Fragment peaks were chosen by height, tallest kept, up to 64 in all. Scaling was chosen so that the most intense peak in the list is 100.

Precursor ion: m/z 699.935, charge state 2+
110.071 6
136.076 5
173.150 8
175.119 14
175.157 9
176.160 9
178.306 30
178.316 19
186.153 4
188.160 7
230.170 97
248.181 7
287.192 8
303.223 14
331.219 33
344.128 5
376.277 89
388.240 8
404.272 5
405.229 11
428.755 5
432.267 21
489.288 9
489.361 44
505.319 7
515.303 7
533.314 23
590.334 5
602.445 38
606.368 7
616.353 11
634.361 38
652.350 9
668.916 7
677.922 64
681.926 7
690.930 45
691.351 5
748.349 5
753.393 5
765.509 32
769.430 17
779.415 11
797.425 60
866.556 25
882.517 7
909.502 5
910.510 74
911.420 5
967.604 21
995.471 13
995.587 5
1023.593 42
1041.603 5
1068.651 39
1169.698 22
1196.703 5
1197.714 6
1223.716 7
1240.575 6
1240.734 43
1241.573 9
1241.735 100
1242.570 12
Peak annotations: 376.277 y1 +K[+229.1629]; 489.361 y2 +I; 602.445 y3 +L; 765.509 y4 +Y; 866.556 y5 +T; 967.604 y6 +T; 1068.651 y7 +T; 331.219 b1 +[+229.1629]-T; 432.267 b2 +T; 533.314 b3 +T; 634.361 b4 +T; 797.425 b5 +Y; 910.510 b6 +L; 1023.593 b7 +I; 515.303 b3-H2O; 616.353 b4-H2O; 779.415 b5-H2O; 303.223 a1; 404.272 a2; 505.319 a3; 606.368 a4; 769.430 a5; 882.517 a6; 690.930 parent-H2O^2; 136.076 imm. Y; 230.170 cleaved tag
Best hit: [+229.1629]-TTTTYLIK[+229.1629] [high]
Chemical formula: C59[13C]8H113N11[15N]2O18 | Monoisotopic mass: 1397.8536 Da | Explained intensity: 62% | Bonds covered: 7 of 7 | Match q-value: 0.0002 | Observed mass: 1397.855 Da | Order not shown by the fragments: none

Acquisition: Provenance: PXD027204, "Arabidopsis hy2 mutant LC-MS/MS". The material is from Arabidopsis thaliana. Conditions of this sample: strain: Col-4; material: seedlings; genotype: wild type; medium: half-strength Murashige and Skoog, 1% sucrose, agar; fraction: 5. The protease here was trypsin. Run on Orbitrap Fusion Lumos, fragmented with HCD.